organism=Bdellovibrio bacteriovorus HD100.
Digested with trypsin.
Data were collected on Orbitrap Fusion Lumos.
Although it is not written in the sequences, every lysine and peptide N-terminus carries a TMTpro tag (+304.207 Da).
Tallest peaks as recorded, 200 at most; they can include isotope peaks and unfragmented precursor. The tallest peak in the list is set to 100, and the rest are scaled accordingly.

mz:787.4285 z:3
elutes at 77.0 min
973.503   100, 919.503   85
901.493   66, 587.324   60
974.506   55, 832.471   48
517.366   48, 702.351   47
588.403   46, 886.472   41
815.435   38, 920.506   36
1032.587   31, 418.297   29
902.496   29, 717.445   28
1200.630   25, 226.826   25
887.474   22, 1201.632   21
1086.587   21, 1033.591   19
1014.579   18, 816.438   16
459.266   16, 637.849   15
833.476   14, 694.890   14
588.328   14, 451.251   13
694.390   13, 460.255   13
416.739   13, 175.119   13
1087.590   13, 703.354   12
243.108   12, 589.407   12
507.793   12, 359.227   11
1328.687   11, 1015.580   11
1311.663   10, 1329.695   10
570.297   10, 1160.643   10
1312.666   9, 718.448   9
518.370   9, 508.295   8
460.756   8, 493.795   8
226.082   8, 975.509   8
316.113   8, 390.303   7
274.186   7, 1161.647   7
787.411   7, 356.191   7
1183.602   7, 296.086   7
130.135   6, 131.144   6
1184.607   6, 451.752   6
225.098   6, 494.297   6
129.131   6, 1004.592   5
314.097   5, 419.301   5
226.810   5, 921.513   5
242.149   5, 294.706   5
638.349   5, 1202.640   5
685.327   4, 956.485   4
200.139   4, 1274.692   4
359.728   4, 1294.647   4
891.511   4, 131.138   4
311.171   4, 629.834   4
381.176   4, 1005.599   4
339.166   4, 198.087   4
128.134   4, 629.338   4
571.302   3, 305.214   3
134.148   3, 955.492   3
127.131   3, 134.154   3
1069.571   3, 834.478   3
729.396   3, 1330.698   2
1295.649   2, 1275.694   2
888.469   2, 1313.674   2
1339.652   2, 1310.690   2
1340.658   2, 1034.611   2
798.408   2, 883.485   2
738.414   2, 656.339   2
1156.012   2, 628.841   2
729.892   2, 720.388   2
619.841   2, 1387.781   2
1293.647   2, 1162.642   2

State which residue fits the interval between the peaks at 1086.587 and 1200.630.
Spacing 114.043 -> asparagine (N), residue mass 114.043.

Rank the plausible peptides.
IVAEDSIQNLSALDQGQVR, 99%

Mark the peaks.
127.131,reporter ion
128.134,reporter ion
129.131,reporter ion
130.135,reporter ion
131.138,reporter ion
131.144,reporter ion
134.148,reporter ion
134.154,reporter ion
175.119,y1+
242.149,internal IQ
243.108,internal QN
274.186,y2+
305.214,tag ion
316.113,internal AED
356.191,internal IQN
390.303,a1+
418.297,b1+
419.301,b1+ 13C
459.266,y4+
517.366,b2+
518.370,b2+ 13C
570.297,y5-NH3+
571.302,y5-NH3+ 13C
587.324,y5+
588.328,y5+ 13C
588.403,b3+
589.407,b3+ 13C
656.339,y12-NH3++
685.327,y6-NH3+
702.351,y6+
703.354,y6+ 13C
717.445,b4+
718.448,b4+ 13C
798.408,y7-NH3+
815.435,y7+
816.438,y7+ 13C
832.471,b5+
833.476,b5+ 13C
834.478,b5+ 13C2
886.472,y8+
887.474,y8+ 13C
891.511,a6+
901.493,b6-H2O+
902.496,b6-H2O+ 13C
919.503,b6+
920.506,b6+ 13C
921.513,b6+ 13C2
955.492,y9-H2O+
956.485,y9-NH3+
973.503,y9+
974.506,y9+ 13C
975.509,y9+ 13C2
1004.592,a7+
1005.599,a7+ 13C
1014.579,b7-H2O+
1015.580,b7-H2O+ 13C
1032.587,b7+
1033.591,b7+ 13C
1086.587,y10+
1087.590,y10+ 13C
1160.643,b8+
1161.647,b8+ 13C
1162.642,b8+ 13C2
1183.602,y11-NH3+
1184.607,y11-NH3+ 13C
1200.630,y11+
1201.632,y11+ 13C
1202.640,y11+ 13C2
1274.692,b9+
1275.694,b9+ 13C
1311.663,y12-NH3+
1312.666,y12-NH3+ 13C
1313.674,y12-NH3+ 13C2
1328.687,y12+
1329.695,y12+ 13C
1330.698,y12+ 13C2
1387.781,b10+

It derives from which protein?
ATP-binding protein of ABC transporter (gldA, Q6MP43), residues 209 to 227.

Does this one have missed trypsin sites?
No missed cleavages.